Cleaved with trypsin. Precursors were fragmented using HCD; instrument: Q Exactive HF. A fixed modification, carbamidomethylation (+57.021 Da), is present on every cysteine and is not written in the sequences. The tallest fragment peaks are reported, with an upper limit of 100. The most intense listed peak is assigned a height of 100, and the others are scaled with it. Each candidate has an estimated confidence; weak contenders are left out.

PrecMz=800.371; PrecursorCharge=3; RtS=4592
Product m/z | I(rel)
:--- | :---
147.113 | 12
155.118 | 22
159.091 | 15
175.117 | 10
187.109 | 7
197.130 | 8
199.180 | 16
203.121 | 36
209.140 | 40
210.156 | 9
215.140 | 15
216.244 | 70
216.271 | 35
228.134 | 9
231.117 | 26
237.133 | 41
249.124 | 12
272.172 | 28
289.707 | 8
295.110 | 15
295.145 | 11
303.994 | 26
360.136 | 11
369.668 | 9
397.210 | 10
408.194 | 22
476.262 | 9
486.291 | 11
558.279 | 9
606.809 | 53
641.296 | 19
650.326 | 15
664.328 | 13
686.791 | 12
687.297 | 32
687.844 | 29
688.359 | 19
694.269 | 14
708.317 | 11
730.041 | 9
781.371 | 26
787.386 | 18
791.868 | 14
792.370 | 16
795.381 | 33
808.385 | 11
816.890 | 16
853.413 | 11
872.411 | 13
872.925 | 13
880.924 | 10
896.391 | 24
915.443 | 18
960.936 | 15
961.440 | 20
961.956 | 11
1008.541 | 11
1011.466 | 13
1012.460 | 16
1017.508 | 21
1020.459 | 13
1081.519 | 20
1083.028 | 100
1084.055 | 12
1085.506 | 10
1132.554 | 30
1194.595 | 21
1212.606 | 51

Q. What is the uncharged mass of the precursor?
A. Neutral mass = 3 × (m/z − 1.00728) = 2398.091 Da.

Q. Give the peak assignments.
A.
y1	175.117
y5	650.326
y6	787.386
y7	915.443
y9^2+	558.279
y10	1212.606
y10^2+	606.809
y11^2+	664.328
y13^2+	781.371
y14^2+	816.890
y15^2+	880.924
y16^2+	960.936
y17^2+	1011.466
b2	231.117
y10-H2O	1194.595
y14-NH3^2+	808.385
y15-NH3^2+	872.411
a2	203.121
CQA internal	360.136
immonium W	159.091
y16^2+ M+1	961.440

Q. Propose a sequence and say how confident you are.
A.
* VMFTCQASFDPSLQHSTTWR (99%)

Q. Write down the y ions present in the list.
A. y1, y5, y6, y7, y9, y10, y11, y13, y14, y15, y16 and y17.

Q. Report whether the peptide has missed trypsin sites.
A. Zero.